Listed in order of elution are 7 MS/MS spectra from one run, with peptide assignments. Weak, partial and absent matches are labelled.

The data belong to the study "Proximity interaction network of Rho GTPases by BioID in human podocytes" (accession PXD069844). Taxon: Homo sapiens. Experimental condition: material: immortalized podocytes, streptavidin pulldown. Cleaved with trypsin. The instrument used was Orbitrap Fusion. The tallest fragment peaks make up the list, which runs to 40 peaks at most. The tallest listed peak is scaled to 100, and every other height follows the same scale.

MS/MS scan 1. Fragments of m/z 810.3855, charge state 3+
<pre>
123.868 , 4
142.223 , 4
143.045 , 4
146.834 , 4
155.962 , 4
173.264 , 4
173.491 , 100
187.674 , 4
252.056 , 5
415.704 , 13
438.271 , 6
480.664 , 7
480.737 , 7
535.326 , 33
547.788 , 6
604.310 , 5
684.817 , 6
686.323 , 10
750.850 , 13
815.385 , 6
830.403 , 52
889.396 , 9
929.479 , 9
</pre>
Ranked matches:
#1 K[+58.0055]KGQEADLEAGGEEVPEANGSAGK | outside chance
#2 KK[+58.0055]GQEADLEAGGEEVPEANGSAGK | outside chance
Peak identities under the best match:
<pre>
123.868 , 4 = none
142.223 , 4 = none
143.045 , 4 = none
146.834 , 4 = none
155.962 , 4 = none
173.264 , 4 = none
173.491 , 100 = none
187.674 , 4 = none
252.056 , 5 = none
415.704 , 13 = y9²⁺
438.271 , 6 = none
480.664 , 7 = none
480.737 , 7 = none
535.326 , 33 = none
547.788 , 6 = none
604.310 , 5 = y7
684.817 , 6 = none
686.323 , 10 = b13²⁺
750.850 , 13 = b14²⁺
815.385 , 6 = b7
830.403 , 52 = y9
889.396 , 9 = none
929.479 , 9 = y10
</pre>

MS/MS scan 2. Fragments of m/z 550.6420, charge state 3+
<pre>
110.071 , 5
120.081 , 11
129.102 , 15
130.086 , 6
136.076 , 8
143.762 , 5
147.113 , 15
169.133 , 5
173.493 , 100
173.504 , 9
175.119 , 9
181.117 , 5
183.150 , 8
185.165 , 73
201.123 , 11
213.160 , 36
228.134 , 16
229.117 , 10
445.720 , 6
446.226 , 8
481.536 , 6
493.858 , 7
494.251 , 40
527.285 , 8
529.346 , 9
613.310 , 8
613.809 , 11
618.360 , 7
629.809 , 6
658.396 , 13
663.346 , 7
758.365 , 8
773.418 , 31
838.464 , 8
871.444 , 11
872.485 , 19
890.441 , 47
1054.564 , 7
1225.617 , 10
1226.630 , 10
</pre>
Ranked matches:
#1 LVLVGDGGTGK[+58.0055]TTFVK | outside chance
Peak identities:
<pre>
110.071 , 5 = none
120.081 , 11 = immonium F
129.102 , 15 = y1-H2O
130.086 , 6 = y1-NH3
136.076 , 8 = none
143.762 , 5 = none
147.113 , 15 = y1
169.133 , 5 = none
173.493 , 100 = none
173.504 , 9 = none
175.119 , 9 = none
181.117 , 5 = none
183.150 , 8 = none
185.165 , 73 = a2
201.123 , 11 = none
213.160 , 36 = b2
228.134 , 16 = none
229.117 , 10 = none
445.720 , 6 = none
446.226 , 8 = int(TGK[+58.0055]T)
481.536 , 6 = none
493.858 , 7 = none
494.251 , 40 = none
527.285 , 8 = y10²⁺
529.346 , 9 = none
613.310 , 8 = y12²⁺
613.809 , 11 = y12²⁺ isotope
618.360 , 7 = none
629.809 , 6 = none
658.396 , 13 = none
663.346 , 7 = none
758.365 , 8 = none
773.418 , 31 = none
838.464 , 8 = y7
871.444 , 11 = none
872.485 , 19 = none
890.441 , 47 = none
1054.564 , 7 = none
1225.617 , 10 = y12
1226.630 , 10 = y12 isotope
</pre>

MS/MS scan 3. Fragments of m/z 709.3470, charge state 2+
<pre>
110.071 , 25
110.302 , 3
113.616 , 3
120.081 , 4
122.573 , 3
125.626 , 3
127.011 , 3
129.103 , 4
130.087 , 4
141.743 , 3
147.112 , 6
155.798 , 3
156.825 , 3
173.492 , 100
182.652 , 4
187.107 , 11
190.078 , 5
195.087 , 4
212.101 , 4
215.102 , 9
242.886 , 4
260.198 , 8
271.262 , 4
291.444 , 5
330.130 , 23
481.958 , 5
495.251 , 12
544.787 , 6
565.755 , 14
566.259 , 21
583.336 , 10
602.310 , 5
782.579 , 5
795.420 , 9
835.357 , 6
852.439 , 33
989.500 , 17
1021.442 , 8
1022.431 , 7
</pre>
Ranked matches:
#1 DVDVHGPDWHLK | secure
Peak identities:
<pre>
110.071 , 25 = immonium H
110.302 , 3 = none
113.616 , 3 = none
120.081 , 4 = none
122.573 , 3 = none
125.626 , 3 = none
127.011 , 3 = none
129.103 , 4 = y1-H2O
130.087 , 4 = y1-NH3
141.743 , 3 = none
147.112 , 6 = y1
155.798 , 3 = none
156.825 , 3 = none
173.492 , 100 = none
182.652 , 4 = none
187.107 , 11 = a2
190.078 , 5 = none
195.087 , 4 = int(HG)
212.101 , 4 = none
215.102 , 9 = b2
242.886 , 4 = none
260.198 , 8 = y2
271.262 , 4 = none
291.444 , 5 = none
330.130 , 23 = b3
481.958 , 5 = none
495.251 , 12 = y8²⁺
544.787 , 6 = y9²⁺
565.755 , 14 = none
566.259 , 21 = b5
583.336 , 10 = y4
602.310 , 5 = none
782.579 , 5 = none
795.420 , 9 = y6
835.357 , 6 = b8
852.439 , 33 = y7
989.500 , 17 = y8
1021.442 , 8 = b9
1022.431 , 7 = none
</pre>

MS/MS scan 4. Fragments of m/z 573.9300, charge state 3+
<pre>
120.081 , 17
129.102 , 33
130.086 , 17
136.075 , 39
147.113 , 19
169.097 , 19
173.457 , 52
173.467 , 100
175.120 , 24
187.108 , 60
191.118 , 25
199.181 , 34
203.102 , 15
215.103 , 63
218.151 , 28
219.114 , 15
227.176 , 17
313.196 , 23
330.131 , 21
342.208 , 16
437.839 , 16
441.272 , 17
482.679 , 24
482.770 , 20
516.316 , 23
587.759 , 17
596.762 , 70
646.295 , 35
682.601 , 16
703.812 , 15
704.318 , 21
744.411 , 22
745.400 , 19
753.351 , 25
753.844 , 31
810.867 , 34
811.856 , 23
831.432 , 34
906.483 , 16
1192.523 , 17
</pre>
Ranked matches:
#1 VDVDVPDVNIEGPDAK with a calcium ion in place of two protons (+37.947 Da); the site is not settled | uncertain
Peak identities:
<pre>
120.081 , 17 = none
129.102 , 33 = y1-H2O
130.086 , 17 = y1-NH3
136.075 , 39 = none
147.113 , 19 = y1
169.097 , 19 = none
173.457 , 52 = none
173.467 , 100 = none
175.120 , 24 = none
187.108 , 60 = a2
191.118 , 25 = none
199.181 , 34 = none
203.102 , 15 = none
215.103 , 63 = b2
218.151 , 28 = y2
219.114 , 15 = none
227.176 , 17 = none
313.196 , 23 = none
330.131 , 21 = int(DVD)
342.208 , 16 = none
437.839 , 16 = none
441.272 , 17 = none
482.679 , 24 = none
482.770 , 20 = none
516.316 , 23 = none
587.759 , 17 = y11-H2O²⁺
596.762 , 70 = y11²⁺
646.295 , 35 = y12²⁺
682.601 , 16 = none
703.812 , 15 = y13²⁺
704.318 , 21 = y13²⁺ isotope
744.411 , 22 = none
745.400 , 19 = none
753.351 , 25 = y14²⁺
753.844 , 31 = none
810.867 , 34 = y15²⁺
811.856 , 23 = none
831.432 , 34 = none
906.483 , 16 = none
1192.523 , 17 = y11
</pre>

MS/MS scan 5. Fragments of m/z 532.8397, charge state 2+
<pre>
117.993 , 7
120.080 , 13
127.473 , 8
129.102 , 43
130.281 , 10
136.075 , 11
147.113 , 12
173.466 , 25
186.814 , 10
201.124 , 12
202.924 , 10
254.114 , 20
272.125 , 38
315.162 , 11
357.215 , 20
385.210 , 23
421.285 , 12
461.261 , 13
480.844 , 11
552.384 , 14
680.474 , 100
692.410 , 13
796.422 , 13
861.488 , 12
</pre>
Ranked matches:
#1 [+27.9949]-KDLPPLLLK | outside chance
#2 K[+27.9949]DLPPLLLK | outside chance
Peak identities under the best match:
<pre>
117.993 , 7 = none
120.080 , 13 = none
127.473 , 8 = none
129.102 , 43 = a1
130.281 , 10 = none
136.075 , 11 = none
147.113 , 12 = y1
173.466 , 25 = none
186.814 , 10 = none
201.124 , 12 = none
202.924 , 10 = none
254.114 , 20 = b2-H2O
272.125 , 38 = b2
315.162 , 11 = none
357.215 , 20 = a3
385.210 , 23 = b3
421.285 , 12 = int(LPPL)
461.261 , 13 = none
480.844 , 11 = none
552.384 , 14 = none
680.474 , 100 = y6
692.410 , 13 = none
796.422 , 13 = none
861.488 , 12 = none
</pre>

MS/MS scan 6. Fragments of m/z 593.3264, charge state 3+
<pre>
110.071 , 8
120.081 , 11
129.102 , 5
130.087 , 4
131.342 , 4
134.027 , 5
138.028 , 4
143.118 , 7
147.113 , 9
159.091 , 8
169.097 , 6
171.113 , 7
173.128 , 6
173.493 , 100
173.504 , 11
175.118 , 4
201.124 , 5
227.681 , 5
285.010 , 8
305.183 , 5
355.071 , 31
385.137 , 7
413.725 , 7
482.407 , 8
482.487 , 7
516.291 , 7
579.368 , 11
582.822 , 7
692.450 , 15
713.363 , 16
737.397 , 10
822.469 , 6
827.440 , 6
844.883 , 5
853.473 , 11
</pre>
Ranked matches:
#1 [+27.9949]-LRAPIIC[+58.0055]VLGHVDTGK | outside chance
Peak identities:
<pre>
110.071 , 8 = immonium H
120.081 , 11 = none
129.102 , 5 = y1-H2O
130.087 , 4 = y1-NH3
131.342 , 4 = none
134.027 , 5 = none
138.028 , 4 = none
143.118 , 7 = none
147.113 , 9 = y1
159.091 , 8 = none
169.097 , 6 = none
171.113 , 7 = none
173.128 , 6 = none
173.493 , 100 = none
173.504 , 11 = none
175.118 , 4 = none
201.124 , 5 = none
227.681 , 5 = none
285.010 , 8 = none
305.183 , 5 = y3
355.071 , 31 = none
385.137 , 7 = none
413.725 , 7 = y8²⁺
482.407 , 8 = none
482.487 , 7 = none
516.291 , 7 = none
579.368 , 11 = b5
582.822 , 7 = none
692.450 , 15 = b6
713.363 , 16 = y7
737.397 , 10 = b13²⁺
822.469 , 6 = none
827.440 , 6 = none
844.883 , 5 = none
853.473 , 11 = b7
</pre>

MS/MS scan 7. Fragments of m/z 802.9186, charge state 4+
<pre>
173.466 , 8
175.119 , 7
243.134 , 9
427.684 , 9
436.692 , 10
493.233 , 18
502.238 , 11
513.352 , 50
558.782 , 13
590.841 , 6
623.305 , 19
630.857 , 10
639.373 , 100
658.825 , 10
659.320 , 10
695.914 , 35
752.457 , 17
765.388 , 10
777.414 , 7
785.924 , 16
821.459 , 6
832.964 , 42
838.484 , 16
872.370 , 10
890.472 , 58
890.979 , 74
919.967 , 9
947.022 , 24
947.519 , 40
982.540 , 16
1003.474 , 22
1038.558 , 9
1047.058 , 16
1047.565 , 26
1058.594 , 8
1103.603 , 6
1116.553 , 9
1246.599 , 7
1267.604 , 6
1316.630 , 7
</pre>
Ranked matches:
#1 K[+58.0055]DGNASGTTLLEALDC[+58.0055]ILPPTRPTDKPLR | outside chance
Peak identities:
<pre>
173.466 , 8 = none
175.119 , 7 = y1
243.134 , 9 = int(LE)
427.684 , 9 = none
436.692 , 10 = b9-H2O²⁺
493.233 , 18 = b10-H2O²⁺
502.238 , 11 = b10²⁺
513.352 , 50 = y4
558.782 , 13 = b11²⁺
590.841 , 6 = y10²⁺
623.305 , 19 = b12²⁺
630.857 , 10 = y11-NH3²⁺
639.373 , 100 = y11²⁺
658.825 , 10 = b13²⁺
659.320 , 10 = none
695.914 , 35 = y12²⁺
752.457 , 17 = y13²⁺
765.388 , 10 = none
777.414 , 7 = none
785.924 , 16 = none
821.459 , 6 = none
832.964 , 42 = y14²⁺
838.484 , 16 = none
872.370 , 10 = b9-H2O
890.472 , 58 = y15²⁺
890.979 , 74 = y15²⁺ isotope
919.967 , 9 = none
947.022 , 24 = y16²⁺
947.519 , 40 = y16²⁺ isotope
982.540 , 16 = y17²⁺
1003.474 , 22 = b10
1038.558 , 9 = y18-NH3²⁺
1047.058 , 16 = y18²⁺
1047.565 , 26 = y18²⁺ isotope
1058.594 , 8 = none
1103.603 , 6 = y19²⁺
1116.553 , 9 = b11
1246.599 , 7 = none
1267.604 , 6 = none
1316.630 , 7 = b13
</pre>